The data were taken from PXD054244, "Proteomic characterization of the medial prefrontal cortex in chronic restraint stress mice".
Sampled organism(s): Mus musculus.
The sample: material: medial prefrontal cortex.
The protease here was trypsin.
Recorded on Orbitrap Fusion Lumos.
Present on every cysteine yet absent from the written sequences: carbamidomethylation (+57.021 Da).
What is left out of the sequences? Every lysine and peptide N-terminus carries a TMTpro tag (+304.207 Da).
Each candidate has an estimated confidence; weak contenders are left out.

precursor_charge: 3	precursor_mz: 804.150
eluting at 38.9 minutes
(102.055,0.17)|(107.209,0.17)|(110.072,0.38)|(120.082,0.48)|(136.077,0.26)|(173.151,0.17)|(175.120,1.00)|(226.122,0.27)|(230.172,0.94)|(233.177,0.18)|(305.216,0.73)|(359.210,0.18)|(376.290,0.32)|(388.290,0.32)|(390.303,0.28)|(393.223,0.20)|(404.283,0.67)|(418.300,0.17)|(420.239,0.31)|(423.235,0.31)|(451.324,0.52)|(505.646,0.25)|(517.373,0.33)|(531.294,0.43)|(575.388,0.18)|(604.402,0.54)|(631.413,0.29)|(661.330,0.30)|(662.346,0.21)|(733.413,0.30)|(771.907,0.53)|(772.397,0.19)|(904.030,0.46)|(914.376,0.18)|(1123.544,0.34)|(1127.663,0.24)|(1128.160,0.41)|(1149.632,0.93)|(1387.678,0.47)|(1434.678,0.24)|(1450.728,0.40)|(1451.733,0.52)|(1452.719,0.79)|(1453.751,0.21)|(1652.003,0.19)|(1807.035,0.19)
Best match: VLSPQKPTITLSAYQR
ID confidence: very likely
Next best: none
Modifications: only the fixed ones | Formula: C97[13C]14H186N24[15N]4O30 | Calculated monoisotopic mass: 2409.4241 Da | Protein: Nuclear pore complex protein Nup88 (Nup88, Q8CEC0) | Protein positions: 708-723 | Neutral mass: 2409.428 Da | Order not fixed by the main ion series: P4-K6, P7-Q15
Peak labels:
  136.077 Y immonium
  175.120 y_1
  305.216 intact tag
  376.290 a_1
  404.283 b_1
  517.373 b_2
  604.402 b_3
  631.413 b_6(2+)
  904.030 y_13(2+)
  1149.632 y_10
  1807.035 y_13